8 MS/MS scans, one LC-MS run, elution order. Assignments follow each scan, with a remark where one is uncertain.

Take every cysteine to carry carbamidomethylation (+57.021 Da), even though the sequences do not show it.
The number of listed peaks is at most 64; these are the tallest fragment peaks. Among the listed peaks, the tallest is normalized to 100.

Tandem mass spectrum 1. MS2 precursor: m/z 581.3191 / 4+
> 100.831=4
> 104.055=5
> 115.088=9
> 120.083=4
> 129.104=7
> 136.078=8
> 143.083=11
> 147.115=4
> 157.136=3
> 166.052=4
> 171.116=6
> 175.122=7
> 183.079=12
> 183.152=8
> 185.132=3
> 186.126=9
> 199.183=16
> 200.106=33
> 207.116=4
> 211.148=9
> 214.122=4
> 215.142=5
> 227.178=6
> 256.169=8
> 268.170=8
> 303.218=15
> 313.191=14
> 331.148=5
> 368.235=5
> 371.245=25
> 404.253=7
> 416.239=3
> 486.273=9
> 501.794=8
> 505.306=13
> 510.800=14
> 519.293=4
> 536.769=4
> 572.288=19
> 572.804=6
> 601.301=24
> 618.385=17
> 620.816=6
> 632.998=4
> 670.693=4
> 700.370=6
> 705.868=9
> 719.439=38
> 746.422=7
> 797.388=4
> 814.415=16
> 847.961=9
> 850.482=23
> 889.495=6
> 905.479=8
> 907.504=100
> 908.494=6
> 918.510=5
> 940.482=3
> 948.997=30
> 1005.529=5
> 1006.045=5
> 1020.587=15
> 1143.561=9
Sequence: AQILSDGTFRPNYLQVTDKR (0.90)
Modifications: none; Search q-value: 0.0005
Fragment ions:
> 100.831=4 = none
> 104.055=5 = none
> 115.088=9 = none
> 120.083=4 = immonium F
> 129.104=7 = none
> 136.078=8 = immonium Y
> 143.083=11 = none
> 147.115=4 = none
> 157.136=3 = none
> 166.052=4 = none
> 171.116=6 = none
> 175.122=7 = y1
> 183.079=12 = b2-NH3
> 183.152=8 = none
> 185.132=3 = none
> 186.126=9 = none
> 199.183=16 = none
> 200.106=33 = b2
> 207.116=4 = none
> 211.148=9 = none
> 214.122=4 = none
> 215.142=5 = none
> 227.178=6 = none
> 256.169=8 = none
> 268.170=8 = none
> 303.218=15 = y2
> 313.191=14 = b3
> 331.148=5 = none
> 368.235=5 = none
> 371.245=25 = none
> 404.253=7 = none
> 416.239=3 = none
> 486.273=9 = none
> 501.794=8 = none
> 505.306=13 = none
> 510.800=14 = none
> 519.293=4 = y4
> 536.769=4 = none
> 572.288=19 = none
> 572.804=6 = none
> 601.301=24 = none
> 618.385=17 = none
> 620.816=6 = none
> 632.998=4 = y16+++
> 670.693=4 = y17+++
> 700.370=6 = none
> 705.868=9 = none
> 719.439=38 = none
> 746.422=7 = y6
> 797.388=4 = none
> 814.415=16 = none
> 847.961=9 = y14++
> 850.482=23 = none
> 889.495=6 = none
> 905.479=8 = y15++
> 907.504=100 = none
> 908.494=6 = none
> 918.510=5 = none
> 940.482=3 = y16-NH3++
> 948.997=30 = y16++
> 1005.529=5 = y17++
> 1006.045=5 = none
> 1020.587=15 = none
> 1143.561=9 = none
Apparently also in the isolation window: AAIGMTLTGTVK/2 at m/z 581.84, with b2 143.083, y1 147.115, b3 256.169, y4 404.253, y5 505.306, y6 618.385, y7 719.439, y8 850.482, y9 907.504, y10 1020.587

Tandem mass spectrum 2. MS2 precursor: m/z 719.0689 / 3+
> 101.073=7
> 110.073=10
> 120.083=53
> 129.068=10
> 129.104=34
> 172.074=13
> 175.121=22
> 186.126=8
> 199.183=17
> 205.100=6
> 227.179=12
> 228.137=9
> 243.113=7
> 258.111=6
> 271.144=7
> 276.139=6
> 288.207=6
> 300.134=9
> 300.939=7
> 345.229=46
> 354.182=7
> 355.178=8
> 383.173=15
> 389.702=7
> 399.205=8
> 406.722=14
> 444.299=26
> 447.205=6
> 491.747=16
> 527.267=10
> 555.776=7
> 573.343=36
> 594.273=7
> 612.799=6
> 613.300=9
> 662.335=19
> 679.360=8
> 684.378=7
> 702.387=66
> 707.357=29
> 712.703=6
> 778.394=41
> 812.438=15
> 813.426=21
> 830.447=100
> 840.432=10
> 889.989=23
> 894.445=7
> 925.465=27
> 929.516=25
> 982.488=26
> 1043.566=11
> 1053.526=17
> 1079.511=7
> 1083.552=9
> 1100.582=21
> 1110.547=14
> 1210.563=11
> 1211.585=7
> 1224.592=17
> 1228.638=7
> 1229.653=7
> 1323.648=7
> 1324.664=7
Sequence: FTKPVIASLHQMGVEGAELK (0.60)
Fragment ions:
> 101.073=7 = none
> 110.073=10 = immonium H
> 120.083=53 = immonium F
> 129.068=10 = none
> 129.104=34 = none
> 172.074=13 = none
> 175.121=22 = none
> 186.126=8 = none
> 199.183=17 = none
> 205.100=6 = none
> 227.179=12 = none
> 228.137=9 = none
> 243.113=7 = none
> 258.111=6 = none
> 271.144=7 = none
> 276.139=6 = none
> 288.207=6 = none
> 300.134=9 = none
> 300.939=7 = none
> 345.229=46 = none
> 354.182=7 = none
> 355.178=8 = none
> 383.173=15 = none
> 389.702=7 = none
> 399.205=8 = none
> 406.722=14 = none
> 444.299=26 = none
> 447.205=6 = none
> 491.747=16 = none
> 527.267=10 = none
> 555.776=7 = none
> 573.343=36 = b5
> 594.273=7 = none
> 612.799=6 = none
> 613.300=9 = none
> 662.335=19 = none
> 679.360=8 = none
> 684.378=7 = none
> 702.387=66 = none
> 707.357=29 = none
> 712.703=6 = none
> 778.394=41 = none
> 812.438=15 = none
> 813.426=21 = none
> 830.447=100 = none
> 840.432=10 = none
> 889.989=23 = y17++
> 894.445=7 = none
> 925.465=27 = none
> 929.516=25 = none
> 982.488=26 = none
> 1043.566=11 = none
> 1053.526=17 = none
> 1079.511=7 = none
> 1083.552=9 = none
> 1100.582=21 = none
> 1110.547=14 = none
> 1210.563=11 = none
> 1211.585=7 = none
> 1224.592=17 = none
> 1228.638=7 = none
> 1229.653=7 = none
> 1323.648=7 = none
> 1324.664=7 = none

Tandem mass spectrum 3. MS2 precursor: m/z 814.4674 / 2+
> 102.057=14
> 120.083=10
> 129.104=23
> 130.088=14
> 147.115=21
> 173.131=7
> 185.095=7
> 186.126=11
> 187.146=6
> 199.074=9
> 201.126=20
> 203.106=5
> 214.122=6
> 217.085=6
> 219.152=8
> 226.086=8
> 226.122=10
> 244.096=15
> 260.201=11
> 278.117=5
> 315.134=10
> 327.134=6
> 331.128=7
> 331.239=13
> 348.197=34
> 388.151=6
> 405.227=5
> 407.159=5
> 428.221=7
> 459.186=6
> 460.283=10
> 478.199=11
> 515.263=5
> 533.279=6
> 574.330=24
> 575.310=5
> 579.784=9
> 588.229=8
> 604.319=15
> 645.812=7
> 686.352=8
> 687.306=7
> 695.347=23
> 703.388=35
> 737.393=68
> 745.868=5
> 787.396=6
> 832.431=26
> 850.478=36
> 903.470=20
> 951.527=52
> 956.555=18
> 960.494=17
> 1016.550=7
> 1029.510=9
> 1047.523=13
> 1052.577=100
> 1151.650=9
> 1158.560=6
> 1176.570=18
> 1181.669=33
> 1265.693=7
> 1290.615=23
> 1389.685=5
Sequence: TVFVPQPNVDSAIIK (0.90)
Modifications: none; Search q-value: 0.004
Fragment ions:
> 102.057=14 = none
> 120.083=10 = immonium F
> 129.104=23 = y1-H2O
> 130.088=14 = y1-NH3
> 147.115=21 = y1
> 173.131=7 = a2
> 185.095=7 = none
> 186.126=11 = none
> 187.146=6 = none
> 199.074=9 = none
> 201.126=20 = b2
> 203.106=5 = none
> 214.122=6 = none
> 217.085=6 = none
> 219.152=8 = none
> 226.086=8 = none
> 226.122=10 = none
> 244.096=15 = none
> 260.201=11 = y2
> 278.117=5 = none
> 315.134=10 = none
> 327.134=6 = none
> 331.128=7 = none
> 331.239=13 = none
> 348.197=34 = b3
> 388.151=6 = none
> 405.227=5 = none
> 407.159=5 = none
> 428.221=7 = none
> 459.186=6 = none
> 460.283=10 = none
> 478.199=11 = none
> 515.263=5 = none
> 533.279=6 = none
> 574.330=24 = none
> 575.310=5 = none
> 579.784=9 = none
> 588.229=8 = none
> 604.319=15 = none
> 645.812=7 = none
> 686.352=8 = none
> 687.306=7 = none
> 695.347=23 = none
> 703.388=35 = none
> 737.393=68 = none
> 745.868=5 = none
> 787.396=6 = none
> 832.431=26 = none
> 850.478=36 = none
> 903.470=20 = none
> 951.527=52 = none
> 956.555=18 = y9
> 960.494=17 = none
> 1016.550=7 = none
> 1029.510=9 = none
> 1047.523=13 = none
> 1052.577=100 = none
> 1151.650=9 = none
> 1158.560=6 = none
> 1176.570=18 = none
> 1181.669=33 = y11
> 1265.693=7 = none
> 1290.615=23 = none
> 1389.685=5 = none

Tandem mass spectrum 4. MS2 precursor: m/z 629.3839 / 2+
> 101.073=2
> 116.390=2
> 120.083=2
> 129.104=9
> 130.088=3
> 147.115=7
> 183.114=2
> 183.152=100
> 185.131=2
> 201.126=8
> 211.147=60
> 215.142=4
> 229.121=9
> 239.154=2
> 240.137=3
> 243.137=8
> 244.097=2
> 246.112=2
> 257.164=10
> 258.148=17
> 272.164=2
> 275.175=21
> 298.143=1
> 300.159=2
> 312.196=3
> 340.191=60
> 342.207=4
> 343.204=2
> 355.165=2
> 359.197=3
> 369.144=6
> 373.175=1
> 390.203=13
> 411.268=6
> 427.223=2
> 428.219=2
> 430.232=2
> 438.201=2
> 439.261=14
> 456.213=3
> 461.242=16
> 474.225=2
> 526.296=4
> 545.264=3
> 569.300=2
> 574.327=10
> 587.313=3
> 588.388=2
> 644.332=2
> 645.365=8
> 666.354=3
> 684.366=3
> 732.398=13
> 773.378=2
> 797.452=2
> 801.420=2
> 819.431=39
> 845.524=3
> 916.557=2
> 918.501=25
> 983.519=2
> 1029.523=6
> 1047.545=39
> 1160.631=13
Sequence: VELASAVGTLVAK (0.90)
Modifications: none; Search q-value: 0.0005
Fragment ions:
> 101.073=2 = none
> 116.390=2 = none
> 120.083=2 = none
> 129.104=9 = y1-H2O
> 130.088=3 = y1-NH3
> 147.115=7 = y1
> 183.114=2 = none
> 183.152=100 = none
> 185.131=2 = none
> 201.126=8 = a2
> 211.147=60 = none
> 215.142=4 = none
> 229.121=9 = b2
> 239.154=2 = none
> 240.137=3 = none
> 243.137=8 = none
> 244.097=2 = none
> 246.112=2 = none
> 257.164=10 = none
> 258.148=17 = none
> 272.164=2 = none
> 275.175=21 = none
> 298.143=1 = none
> 300.159=2 = none
> 312.196=3 = none
> 340.191=60 = none
> 342.207=4 = b3
> 343.204=2 = none
> 355.165=2 = none
> 359.197=3 = none
> 369.144=6 = none
> 373.175=1 = none
> 390.203=13 = none
> 411.268=6 = none
> 427.223=2 = none
> 428.219=2 = none
> 430.232=2 = none
> 438.201=2 = none
> 439.261=14 = none
> 456.213=3 = none
> 461.242=16 = none
> 474.225=2 = none
> 526.296=4 = none
> 545.264=3 = none
> 569.300=2 = none
> 574.327=10 = none
> 587.313=3 = none
> 588.388=2 = none
> 644.332=2 = none
> 645.365=8 = none
> 666.354=3 = none
> 684.366=3 = none
> 732.398=13 = none
> 773.378=2 = none
> 797.452=2 = none
> 801.420=2 = none
> 819.431=39 = none
> 845.524=3 = y9
> 916.557=2 = y10
> 918.501=25 = none
> 983.519=2 = none
> 1029.523=6 = none
> 1047.545=39 = none
> 1160.631=13 = none

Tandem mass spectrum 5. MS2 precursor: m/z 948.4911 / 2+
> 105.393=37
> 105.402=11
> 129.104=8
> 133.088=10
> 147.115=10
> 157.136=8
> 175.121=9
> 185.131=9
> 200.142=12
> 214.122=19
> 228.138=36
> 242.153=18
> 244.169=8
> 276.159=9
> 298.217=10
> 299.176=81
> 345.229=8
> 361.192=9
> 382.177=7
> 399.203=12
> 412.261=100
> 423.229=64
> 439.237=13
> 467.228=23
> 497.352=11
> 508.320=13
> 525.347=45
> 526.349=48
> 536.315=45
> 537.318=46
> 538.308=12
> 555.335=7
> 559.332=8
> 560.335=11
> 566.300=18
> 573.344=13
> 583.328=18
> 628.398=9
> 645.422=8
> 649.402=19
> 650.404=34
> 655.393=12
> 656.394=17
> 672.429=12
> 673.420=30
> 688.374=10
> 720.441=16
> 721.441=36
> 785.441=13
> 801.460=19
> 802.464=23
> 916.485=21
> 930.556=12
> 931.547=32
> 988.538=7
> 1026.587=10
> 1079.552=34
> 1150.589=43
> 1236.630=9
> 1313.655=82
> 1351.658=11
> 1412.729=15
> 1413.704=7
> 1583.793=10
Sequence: ALGAGNVYAYDLDEVAVR (0.99)
Modifications: none; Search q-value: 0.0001
Fragment ions:
> 105.393=37 = none
> 105.402=11 = none
> 129.104=8 = none
> 133.088=10 = none
> 147.115=10 = none
> 157.136=8 = a2
> 175.121=9 = y1
> 185.131=9 = b2
> 200.142=12 = none
> 214.122=19 = none
> 228.138=36 = none
> 242.153=18 = b3
> 244.169=8 = none
> 276.159=9 = none
> 298.217=10 = none
> 299.176=81 = int. LGAG
> 345.229=8 = y3
> 361.192=9 = none
> 382.177=7 = none
> 399.203=12 = none
> 412.261=100 = none
> 423.229=64 = none
> 439.237=13 = none
> 467.228=23 = b6-NH3
> 497.352=11 = none
> 508.320=13 = none
> 525.347=45 = none
> 526.349=48 = none
> 536.315=45 = none
> 537.318=46 = none
> 538.308=12 = none
> 555.335=7 = y5-H2O
> 559.332=8 = none
> 560.335=11 = none
> 566.300=18 = b7-NH3
> 573.344=13 = y5
> 583.328=18 = b7
> 628.398=9 = none
> 645.422=8 = none
> 649.402=19 = none
> 650.404=34 = none
> 655.393=12 = none
> 656.394=17 = none
> 672.429=12 = none
> 673.420=30 = none
> 688.374=10 = y6
> 720.441=16 = none
> 721.441=36 = none
> 785.441=13 = none
> 801.460=19 = y7
> 802.464=23 = none
> 916.485=21 = y8
> 930.556=12 = none
> 931.547=32 = none
> 988.538=7 = none
> 1026.587=10 = none
> 1079.552=34 = y9
> 1150.589=43 = y10
> 1236.630=9 = none
> 1313.655=82 = y11
> 1351.658=11 = none
> 1412.729=15 = y12
> 1413.704=7 = none
> 1583.793=10 = y14

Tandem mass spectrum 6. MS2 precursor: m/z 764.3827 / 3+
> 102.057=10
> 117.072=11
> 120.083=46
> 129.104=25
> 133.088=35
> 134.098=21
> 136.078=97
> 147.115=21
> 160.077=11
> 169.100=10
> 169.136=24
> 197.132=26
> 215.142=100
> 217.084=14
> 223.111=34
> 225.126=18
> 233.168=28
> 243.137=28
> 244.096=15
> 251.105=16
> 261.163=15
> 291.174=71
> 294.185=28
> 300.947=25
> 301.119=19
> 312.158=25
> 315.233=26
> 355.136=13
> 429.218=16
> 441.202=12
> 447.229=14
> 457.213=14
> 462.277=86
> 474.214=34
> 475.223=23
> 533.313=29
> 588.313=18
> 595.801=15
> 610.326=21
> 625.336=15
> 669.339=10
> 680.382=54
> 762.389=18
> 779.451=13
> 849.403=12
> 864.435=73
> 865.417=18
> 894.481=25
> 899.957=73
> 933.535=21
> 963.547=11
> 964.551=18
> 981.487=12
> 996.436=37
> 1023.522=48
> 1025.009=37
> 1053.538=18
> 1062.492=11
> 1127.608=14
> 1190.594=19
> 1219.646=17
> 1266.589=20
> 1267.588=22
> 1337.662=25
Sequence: ELSYAGFSVFHDEALYPAFK (0.99)
Modifications: none; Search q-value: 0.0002
Fragment ions:
> 102.057=10 = a1
> 117.072=11 = none
> 120.083=46 = immonium F
> 129.104=25 = y1-H2O
> 133.088=35 = none
> 134.098=21 = none
> 136.078=97 = immonium Y
> 147.115=21 = y1
> 160.077=11 = none
> 169.100=10 = int. PA
> 169.136=24 = none
> 197.132=26 = none
> 215.142=100 = a2
> 217.084=14 = none
> 223.111=34 = int. SY-CO
> 225.126=18 = b2-H2O
> 233.168=28 = none
> 243.137=28 = b2
> 244.096=15 = none
> 251.105=16 = int. SY
> 261.163=15 = none
> 291.174=71 = none
> 294.185=28 = y2
> 300.947=25 = none
> 301.119=19 = none
> 312.158=25 = b3-H2O
> 315.233=26 = none
> 355.136=13 = none
> 429.218=16 = none
> 441.202=12 = none
> 447.229=14 = none
> 457.213=14 = none
> 462.277=86 = y4
> 474.214=34 = none
> 475.223=23 = b4-H2O
> 533.313=29 = none
> 588.313=18 = none
> 595.801=15 = y10++
> 610.326=21 = none
> 625.336=15 = y5
> 669.339=10 = y11++
> 680.382=54 = none
> 762.389=18 = y13++
> 779.451=13 = none
> 849.403=12 = none
> 864.435=73 = y15++
> 865.417=18 = none
> 894.481=25 = none
> 899.957=73 = y16++
> 933.535=21 = none
> 963.547=11 = none
> 964.551=18 = none
> 981.487=12 = y17++
> 996.436=37 = none
> 1023.522=48 = none
> 1025.009=37 = y18++
> 1053.538=18 = y9
> 1062.492=11 = none
> 1127.608=14 = none
> 1190.594=19 = y10
> 1219.646=17 = none
> 1266.589=20 = none
> 1267.588=22 = none
> 1337.662=25 = y11

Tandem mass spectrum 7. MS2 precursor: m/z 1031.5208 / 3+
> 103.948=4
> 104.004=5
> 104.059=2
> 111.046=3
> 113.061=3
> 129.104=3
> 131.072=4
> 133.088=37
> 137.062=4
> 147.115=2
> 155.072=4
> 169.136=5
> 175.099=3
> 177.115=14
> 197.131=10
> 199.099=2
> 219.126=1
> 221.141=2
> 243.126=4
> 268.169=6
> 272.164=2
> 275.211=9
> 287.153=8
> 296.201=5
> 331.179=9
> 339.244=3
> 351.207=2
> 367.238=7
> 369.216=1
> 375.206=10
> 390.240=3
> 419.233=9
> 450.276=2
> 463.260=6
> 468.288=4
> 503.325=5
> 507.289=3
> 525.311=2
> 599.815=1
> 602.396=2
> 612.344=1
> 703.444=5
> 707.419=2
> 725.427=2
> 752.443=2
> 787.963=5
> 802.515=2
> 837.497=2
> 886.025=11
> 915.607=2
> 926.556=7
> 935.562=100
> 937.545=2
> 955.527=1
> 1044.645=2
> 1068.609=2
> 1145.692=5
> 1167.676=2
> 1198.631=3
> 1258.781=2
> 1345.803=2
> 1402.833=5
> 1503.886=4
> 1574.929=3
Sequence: ILEAM[Oxidation]GVDYIDESEVLTPADEEFHLLK (0.60)
Fragment ions:
> 103.948=4 = none
> 104.004=5 = none
> 104.059=2 = none
> 111.046=3 = none
> 113.061=3 = none
> 129.104=3 = none
> 131.072=4 = none
> 133.088=37 = none
> 137.062=4 = none
> 147.115=2 = y1
> 155.072=4 = none
> 169.136=5 = none
> 175.099=3 = none
> 177.115=14 = none
> 197.131=10 = none
> 199.099=2 = none
> 219.126=1 = none
> 221.141=2 = none
> 243.126=4 = none
> 268.169=6 = none
> 272.164=2 = none
> 275.211=9 = none
> 287.153=8 = none
> 296.201=5 = none
> 331.179=9 = none
> 339.244=3 = none
> 351.207=2 = none
> 367.238=7 = none
> 369.216=1 = none
> 375.206=10 = none
> 390.240=3 = none
> 419.233=9 = none
> 450.276=2 = none
> 463.260=6 = none
> 468.288=4 = none
> 503.325=5 = none
> 507.289=3 = none
> 525.311=2 = none
> 599.815=1 = y10++
> 602.396=2 = none
> 612.344=1 = none
> 703.444=5 = none
> 707.419=2 = none
> 725.427=2 = none
> 752.443=2 = none
> 787.963=5 = none
> 802.515=2 = none
> 837.497=2 = none
> 886.025=11 = none
> 915.607=2 = none
> 926.556=7 = none
> 935.562=100 = none
> 937.545=2 = none
> 955.527=1 = none
> 1044.645=2 = none
> 1068.609=2 = none
> 1145.692=5 = none
> 1167.676=2 = none
> 1198.631=3 = y10
> 1258.781=2 = none
> 1345.803=2 = none
> 1402.833=5 = none
> 1503.886=4 = none
> 1574.929=3 = none

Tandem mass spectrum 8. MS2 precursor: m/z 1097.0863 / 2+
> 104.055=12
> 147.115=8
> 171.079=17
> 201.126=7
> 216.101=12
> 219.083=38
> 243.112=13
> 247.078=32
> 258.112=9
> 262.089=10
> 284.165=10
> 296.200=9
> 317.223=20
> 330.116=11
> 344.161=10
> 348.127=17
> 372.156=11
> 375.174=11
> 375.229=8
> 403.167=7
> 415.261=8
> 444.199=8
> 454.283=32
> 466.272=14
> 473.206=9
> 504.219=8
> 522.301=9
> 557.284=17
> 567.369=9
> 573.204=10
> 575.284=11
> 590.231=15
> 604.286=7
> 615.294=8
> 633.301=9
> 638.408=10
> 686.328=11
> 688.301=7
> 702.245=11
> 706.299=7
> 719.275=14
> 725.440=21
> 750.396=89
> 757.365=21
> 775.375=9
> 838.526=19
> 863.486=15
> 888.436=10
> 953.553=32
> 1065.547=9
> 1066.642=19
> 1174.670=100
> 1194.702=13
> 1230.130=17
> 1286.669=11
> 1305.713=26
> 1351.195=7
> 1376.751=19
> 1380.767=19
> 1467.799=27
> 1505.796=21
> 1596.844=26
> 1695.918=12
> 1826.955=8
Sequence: ISITCIEAMPTLLPMFVEK (0.99)
Modifications: only the fixed ones; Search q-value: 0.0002
Fragment ions:
> 104.055=12 = immonium M
> 147.115=8 = y1
> 171.079=17 = none
> 201.126=7 = b2
> 216.101=12 = none
> 219.083=38 = none
> 243.112=13 = none
> 247.078=32 = none
> 258.112=9 = none
> 262.089=10 = none
> 284.165=10 = none
> 296.200=9 = b3-H2O
> 317.223=20 = none
> 330.116=11 = none
> 344.161=10 = none
> 348.127=17 = none
> 372.156=11 = none
> 375.174=11 = int. ITC
> 375.229=8 = y3
> 403.167=7 = none
> 415.261=8 = b4
> 444.199=8 = none
> 454.283=32 = none
> 466.272=14 = none
> 473.206=9 = none
> 504.219=8 = int. TCIE
> 522.301=9 = y4
> 557.284=17 = b5-H2O
> 567.369=9 = none
> 573.204=10 = none
> 575.284=11 = none
> 590.231=15 = none
> 604.286=7 = int. PMFVE
> 615.294=8 = none
> 633.301=9 = none
> 638.408=10 = none
> 686.328=11 = none
> 688.301=7 = none
> 702.245=11 = none
> 706.299=7 = none
> 719.275=14 = none
> 725.440=21 = none
> 750.396=89 = y6
> 757.365=21 = none
> 775.375=9 = none
> 838.526=19 = none
> 863.486=15 = y7
> 888.436=10 = none
> 953.553=32 = none
> 1065.547=9 = none
> 1066.642=19 = none
> 1174.670=100 = y10
> 1194.702=13 = none
> 1230.130=17 = none
> 1286.669=11 = none
> 1305.713=26 = y11
> 1351.195=7 = none
> 1376.751=19 = y12
> 1380.767=19 = none
> 1467.799=27 = none
> 1505.796=21 = y13
> 1596.844=26 = none
> 1695.918=12 = none
> 1826.955=8 = none

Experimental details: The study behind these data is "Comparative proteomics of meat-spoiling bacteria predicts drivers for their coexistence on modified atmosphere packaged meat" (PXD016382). Experimental condition: material: bacterial cells; medium: meat simulation medium; time: exponential growth phase. The peptides result from digestion with trypsin. Precursors were fragmented using HCD; instrument: Q Exactive HF-X.